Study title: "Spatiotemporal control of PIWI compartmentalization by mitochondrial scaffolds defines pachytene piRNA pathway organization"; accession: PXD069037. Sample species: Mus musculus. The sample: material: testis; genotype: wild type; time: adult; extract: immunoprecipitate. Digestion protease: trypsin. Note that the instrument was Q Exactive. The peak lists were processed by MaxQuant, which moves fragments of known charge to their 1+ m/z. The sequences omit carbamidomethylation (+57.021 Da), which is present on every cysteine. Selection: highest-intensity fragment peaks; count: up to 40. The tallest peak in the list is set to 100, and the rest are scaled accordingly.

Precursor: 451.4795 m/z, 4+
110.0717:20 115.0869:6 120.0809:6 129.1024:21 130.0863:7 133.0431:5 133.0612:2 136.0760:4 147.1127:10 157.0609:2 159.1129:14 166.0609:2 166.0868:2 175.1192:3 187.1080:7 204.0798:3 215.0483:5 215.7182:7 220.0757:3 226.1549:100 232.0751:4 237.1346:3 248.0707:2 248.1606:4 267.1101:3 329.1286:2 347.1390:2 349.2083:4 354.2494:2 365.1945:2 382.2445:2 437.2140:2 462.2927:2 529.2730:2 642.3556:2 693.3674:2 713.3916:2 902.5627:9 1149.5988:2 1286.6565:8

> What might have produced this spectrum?
ACSVVHEGLHNHLTTK (confident)

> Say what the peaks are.
147.1127 [y1] | 248.1606 [y2] | 349.2083 [y3] | 462.2927 [y4] | 713.3916 [y6] | 1149.5988 [y10] | 1286.6565 [y11] | 693.3674 [y12²⁺] | 232.0751 [b2] | 129.1024 [y1-H2O] | 130.0863 [y1-NH3] | 204.0798 [a2] | 329.1286 [int(CSV-H2O)] | 347.1390 [int(CSV)] | 365.1945 [int(LHN)] | 437.2140 [int(HEGL)] | 110.0717 [imm. H] | 133.0431 [imm. C(cam)]

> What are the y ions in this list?
y1, y2, y3, y4, y6, y10, y11 and y12.

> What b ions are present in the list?
b2.

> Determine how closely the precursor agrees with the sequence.
The calculated value is m/z 451.4796, and the resulting error is -0.3 ppm.